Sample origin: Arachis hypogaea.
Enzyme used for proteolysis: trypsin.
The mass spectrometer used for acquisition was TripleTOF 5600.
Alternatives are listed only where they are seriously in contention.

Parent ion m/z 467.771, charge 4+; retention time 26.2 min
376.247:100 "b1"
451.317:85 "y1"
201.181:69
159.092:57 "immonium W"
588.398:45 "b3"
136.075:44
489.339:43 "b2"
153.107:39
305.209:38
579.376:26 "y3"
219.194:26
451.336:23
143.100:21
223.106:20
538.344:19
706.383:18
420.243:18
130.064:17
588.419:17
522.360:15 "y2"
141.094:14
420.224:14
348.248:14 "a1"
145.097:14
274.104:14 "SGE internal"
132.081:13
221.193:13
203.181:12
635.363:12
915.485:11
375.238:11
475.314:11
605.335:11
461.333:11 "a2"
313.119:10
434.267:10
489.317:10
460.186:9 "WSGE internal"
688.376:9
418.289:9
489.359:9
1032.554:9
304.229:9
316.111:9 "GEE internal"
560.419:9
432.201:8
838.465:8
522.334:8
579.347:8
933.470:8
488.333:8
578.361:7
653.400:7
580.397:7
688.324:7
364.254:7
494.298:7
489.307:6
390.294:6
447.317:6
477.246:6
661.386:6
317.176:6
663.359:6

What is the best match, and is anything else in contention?
[+304.2054]-AIVWSGEELGAK[+304.2054] (prob. 0.98)

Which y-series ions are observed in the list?
y1, y2 and y3.

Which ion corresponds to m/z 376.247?
mz=376.247; ion=b1; description=the first residue (A), charge 1+